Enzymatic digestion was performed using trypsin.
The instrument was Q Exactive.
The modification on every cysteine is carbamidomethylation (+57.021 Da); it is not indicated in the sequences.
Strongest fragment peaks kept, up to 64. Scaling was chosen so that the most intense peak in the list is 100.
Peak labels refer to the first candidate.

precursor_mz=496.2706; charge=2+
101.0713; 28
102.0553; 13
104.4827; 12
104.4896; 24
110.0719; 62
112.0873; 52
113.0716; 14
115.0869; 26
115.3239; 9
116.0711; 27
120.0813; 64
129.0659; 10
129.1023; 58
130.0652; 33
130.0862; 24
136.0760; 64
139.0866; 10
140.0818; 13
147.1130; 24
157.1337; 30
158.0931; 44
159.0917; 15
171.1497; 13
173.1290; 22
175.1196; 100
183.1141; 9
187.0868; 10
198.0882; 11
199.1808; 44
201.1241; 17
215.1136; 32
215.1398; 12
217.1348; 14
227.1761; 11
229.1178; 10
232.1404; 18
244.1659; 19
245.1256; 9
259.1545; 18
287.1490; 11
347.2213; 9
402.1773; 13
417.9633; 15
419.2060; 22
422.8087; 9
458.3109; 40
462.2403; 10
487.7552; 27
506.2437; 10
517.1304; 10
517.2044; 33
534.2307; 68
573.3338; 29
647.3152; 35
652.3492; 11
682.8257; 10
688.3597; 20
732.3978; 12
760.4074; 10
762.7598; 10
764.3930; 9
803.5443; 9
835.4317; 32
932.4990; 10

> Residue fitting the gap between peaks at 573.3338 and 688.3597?
The observed gap, 115.0259, agrees with the residue mass of aspartate (D), 115.0269.

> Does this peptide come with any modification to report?
Negative.

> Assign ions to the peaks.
{"y1 +R": 175.1196, "y2 +G": 232.1404, "y4 +LI": 458.3109, "y5 +D": 573.3338, "y6 +D": 688.3597, "y7 +F": 835.4317, "b3 +RFD": 419.2060, "b4 +D": 534.2307, "b5 +L": 647.3152, "b6 +I": 760.4074, "y1-NH3": 158.0931, "y2-NH3": 215.1136, "b2-NH3": 287.1490, "b3-NH3": 402.1773, "b4-NH3": 517.2044, "precursor-NH3^2+": 487.7552, "R-NH3 immonium": 112.0873, "F immonium": 120.0813}

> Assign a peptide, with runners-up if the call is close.
RFDDLIGR (0.99)

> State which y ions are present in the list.
y1, y2, y4, y5, y6 and y7.

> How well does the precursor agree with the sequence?
The deviation from the calculated m/z of 496.2696 is +2.0 ppm.

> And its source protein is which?
Glutamate synthase [NADPH] large chain (gltB, A0A0H3LRQ7), residues 1234 to 1241.